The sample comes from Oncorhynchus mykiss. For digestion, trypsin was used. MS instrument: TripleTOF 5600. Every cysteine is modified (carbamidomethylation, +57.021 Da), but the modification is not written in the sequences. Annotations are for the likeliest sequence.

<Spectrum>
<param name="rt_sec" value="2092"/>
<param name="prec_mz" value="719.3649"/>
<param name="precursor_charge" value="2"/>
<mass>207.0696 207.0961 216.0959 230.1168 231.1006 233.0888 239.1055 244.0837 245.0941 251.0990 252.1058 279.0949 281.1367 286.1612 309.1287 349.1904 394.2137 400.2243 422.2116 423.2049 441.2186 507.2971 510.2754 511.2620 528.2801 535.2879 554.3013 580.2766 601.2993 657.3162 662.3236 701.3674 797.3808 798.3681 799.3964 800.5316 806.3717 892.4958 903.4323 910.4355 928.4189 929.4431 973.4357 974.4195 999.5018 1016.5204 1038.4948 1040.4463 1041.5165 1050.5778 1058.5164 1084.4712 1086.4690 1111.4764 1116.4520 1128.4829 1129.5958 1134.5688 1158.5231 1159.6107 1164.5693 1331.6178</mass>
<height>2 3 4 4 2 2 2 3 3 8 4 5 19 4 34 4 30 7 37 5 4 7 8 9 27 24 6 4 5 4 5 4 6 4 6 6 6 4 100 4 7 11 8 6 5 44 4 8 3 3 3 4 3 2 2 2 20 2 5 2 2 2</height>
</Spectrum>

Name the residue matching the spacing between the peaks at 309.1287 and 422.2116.
Measured gap 113.0829 versus residue mass 113.0841: a match to leucine or isoleucine (L/I).

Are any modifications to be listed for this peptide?
No.

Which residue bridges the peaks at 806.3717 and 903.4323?
A difference of 97.0606 is observed; it matches proline (P), residue mass 97.0528.

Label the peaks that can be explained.
* 400.2243 = y3
* 528.2801 = y4
* 806.3717 = y6
* 903.4323 = y7
* 1016.5204 = y8
* 1129.5958 = y9
* 309.1287 = b4
* 422.2116 = b5
* 535.2879 = b6
* 910.4355 = b9
* 1038.4948 = b10
* 510.2754 = y4-H2O
* 511.2620 = y4-NH3
* 507.2971 = a6
* 251.0990 = internal YD-CO
* 252.1058 = internal GGH
* 279.0949 = internal YD

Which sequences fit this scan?
- GGGHILPYDQPQR | secure, 99%

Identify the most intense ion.
You are looking at y7 at m/z 903.4323, which corresponds to the last 7 residues (PYDQPQR), charge 1+.

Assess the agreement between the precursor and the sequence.
The calculated m/z comes out at 719.3653, for an error of -0.6 ppm.